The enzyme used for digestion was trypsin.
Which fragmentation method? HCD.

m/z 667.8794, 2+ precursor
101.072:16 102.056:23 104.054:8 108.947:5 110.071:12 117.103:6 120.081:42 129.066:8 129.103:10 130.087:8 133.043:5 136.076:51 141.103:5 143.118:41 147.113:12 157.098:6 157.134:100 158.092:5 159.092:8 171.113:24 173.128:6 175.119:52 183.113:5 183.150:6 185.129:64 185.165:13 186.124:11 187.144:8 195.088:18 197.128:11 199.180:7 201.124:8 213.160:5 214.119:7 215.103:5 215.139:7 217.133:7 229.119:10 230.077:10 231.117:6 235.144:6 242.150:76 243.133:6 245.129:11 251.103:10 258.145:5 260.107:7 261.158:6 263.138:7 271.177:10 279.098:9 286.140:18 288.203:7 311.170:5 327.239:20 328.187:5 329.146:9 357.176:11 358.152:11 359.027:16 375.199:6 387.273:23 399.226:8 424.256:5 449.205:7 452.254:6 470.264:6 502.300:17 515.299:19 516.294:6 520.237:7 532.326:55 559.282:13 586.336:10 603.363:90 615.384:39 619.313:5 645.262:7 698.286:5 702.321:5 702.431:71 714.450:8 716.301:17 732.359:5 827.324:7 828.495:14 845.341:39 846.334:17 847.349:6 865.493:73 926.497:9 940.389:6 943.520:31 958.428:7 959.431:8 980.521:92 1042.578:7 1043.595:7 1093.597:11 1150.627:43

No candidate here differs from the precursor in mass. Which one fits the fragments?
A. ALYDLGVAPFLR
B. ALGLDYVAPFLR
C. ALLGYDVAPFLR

B fits best.

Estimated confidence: 0.99
What each peak is: Imm-F (120.08) | Imm-Y (136.08) | int(LG-CO) (143.12) | a2 (157.13) | y1-NH3 (158.09) | int(LG) (171.11) | y1 (175.12) | b2 (185.13) | int(LD-CO) (201.12) | int(PF-CO) (217.13) | int(LD) (229.12) | int(YV-CO) (235.14) | b3 (242.15) | int(PF) (245.13) | int(DY-CO) (251.10) | int(FL) (261.16) | int(YV) (263.14) | y2-NH3 (271.18) | int(DY) (279.10) | int(GLD) (286.14) | y2 (288.20) | int(LGLD) (399.23) | int(GLDY) (449.21) | b5-H2O (452.25) | b5 (470.26) | y4-NH3 (515.30) | y4 (532.33) | y5-NH3 (586.34) | y5 (603.36) | y6 (702.43) | y7 (865.49) | y8 (980.52) | y9 (1093.60) | y10 (1150.63)
Probably co-isolated: GHYTEGAELVDNVLDVIR [z=3] - b2 (195.09) | b3 (358.15) | y3 (387.27) | y4 (502.30) | y5 (615.38) | b6 (645.26) | y6 (714.45) | b7 (716.30) | y7 (828.50) | b8 (845.34) | y8 (943.52) | b9 (958.43)